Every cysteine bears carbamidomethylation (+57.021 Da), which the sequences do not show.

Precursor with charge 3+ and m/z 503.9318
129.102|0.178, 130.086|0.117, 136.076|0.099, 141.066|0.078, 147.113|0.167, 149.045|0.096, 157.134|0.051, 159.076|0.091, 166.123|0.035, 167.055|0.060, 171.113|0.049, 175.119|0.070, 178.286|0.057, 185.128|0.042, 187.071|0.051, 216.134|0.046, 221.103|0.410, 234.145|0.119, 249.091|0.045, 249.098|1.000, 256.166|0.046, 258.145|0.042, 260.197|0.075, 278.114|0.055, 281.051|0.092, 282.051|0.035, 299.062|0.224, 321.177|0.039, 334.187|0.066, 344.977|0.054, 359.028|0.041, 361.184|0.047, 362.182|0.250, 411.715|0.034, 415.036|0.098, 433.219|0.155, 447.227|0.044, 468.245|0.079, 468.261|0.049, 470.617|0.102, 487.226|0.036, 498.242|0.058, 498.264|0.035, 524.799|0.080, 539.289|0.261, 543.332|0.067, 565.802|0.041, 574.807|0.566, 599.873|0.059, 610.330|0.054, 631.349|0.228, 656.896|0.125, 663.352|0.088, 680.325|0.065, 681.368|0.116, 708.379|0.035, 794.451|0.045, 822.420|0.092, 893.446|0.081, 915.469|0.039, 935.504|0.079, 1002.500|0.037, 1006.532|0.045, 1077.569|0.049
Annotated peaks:
y1 +K	147.113
y2 +S	234.145
y3 +S	321.177
y4 +F	468.245
y6 +PD	680.325
y8 +GR	893.446
y8^2+	447.227
y9 +L	1006.532
y10 +A	1077.569
y10^2+	539.289
y11^2+ +A	574.807
y12^2+ +I	631.349
b2 +[-17.0265]-QH	249.098
b3 +I	362.182
b4 +A	433.219
y1-H2O	129.102
y1-NH3	130.086
y2-H2O	216.134
y11-H2O^2+	565.802
b5-NH3	487.226
a2	221.103
a3	334.187
int. IA-CO	157.134
int. LG	171.113
int. IA	185.128
int. IAA	256.166
Possible identities: {"[-17.0265]-QHIAALGRPDFSSK": "secure"}
Modified residues: cyclisation to pyroglutamate on the N-terminus
Calculated monoisotopic mass: 1508.7736 Da
Precursor mass error: -0.0 ppm
Matched intensity: 62%
Bond coverage: 10 of 13
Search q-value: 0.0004
Protein match: Ribonuclease E (rne, P21513)
Protein's organism: Escherichia coli
Measured neutral mass: 1508.774 Da

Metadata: Organism of origin: Escherichia coli. Experimental condition: run type: fraction series; strain: K12; material: affinity pull-down eluate from cell lysate; genotype: SPA-tagged nusG; treatment: anti-FLAG pull-down, bait NusG; extract: sulfo-SDA crosslinked tryptic peptides, peptide size exclusion fraction; fraction: SEC fraction 10. Proteins were proteolysed with trypsin. Instrument used: Orbitrap Fusion Lumos.